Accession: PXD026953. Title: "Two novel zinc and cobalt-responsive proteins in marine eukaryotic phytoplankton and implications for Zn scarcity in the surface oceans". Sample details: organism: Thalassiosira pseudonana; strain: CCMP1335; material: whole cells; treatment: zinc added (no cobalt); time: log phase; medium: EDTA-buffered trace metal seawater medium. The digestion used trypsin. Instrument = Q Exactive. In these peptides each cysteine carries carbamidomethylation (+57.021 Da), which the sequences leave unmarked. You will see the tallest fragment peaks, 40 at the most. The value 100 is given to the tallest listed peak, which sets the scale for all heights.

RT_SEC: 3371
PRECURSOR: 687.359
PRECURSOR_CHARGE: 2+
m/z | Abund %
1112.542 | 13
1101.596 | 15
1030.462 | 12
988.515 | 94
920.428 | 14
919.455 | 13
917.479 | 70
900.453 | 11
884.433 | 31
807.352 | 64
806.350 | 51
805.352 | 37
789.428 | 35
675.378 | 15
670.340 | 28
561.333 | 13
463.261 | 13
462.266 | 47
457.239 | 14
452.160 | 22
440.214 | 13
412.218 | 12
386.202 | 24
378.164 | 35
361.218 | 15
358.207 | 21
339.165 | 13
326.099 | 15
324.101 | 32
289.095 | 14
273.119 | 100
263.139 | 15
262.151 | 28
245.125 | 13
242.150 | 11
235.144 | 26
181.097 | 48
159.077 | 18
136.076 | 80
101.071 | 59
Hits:
  TGNLAQNNVTVSR (confident, 99%)
Mods: none | Chemical formula: C55H96N20O21 | Backbone bonds with an ion: 10 of 12 | Precursor neutral mass: 1372.703 Da | Residues whose order the peaks leave open: T1-G2, S12-R13
Peak labels:
imm(Q)	101.071
b2	159.077
a3	245.125
y2	262.151
b3	273.119
a4	358.207
y3	361.218
b4	386.202
b5-NH3	440.214
b5	457.239
y4	462.266
y5	561.333
y6	675.378
y7	789.428
y8-NH3	900.453
y8	917.479
y9	988.515
y10	1101.596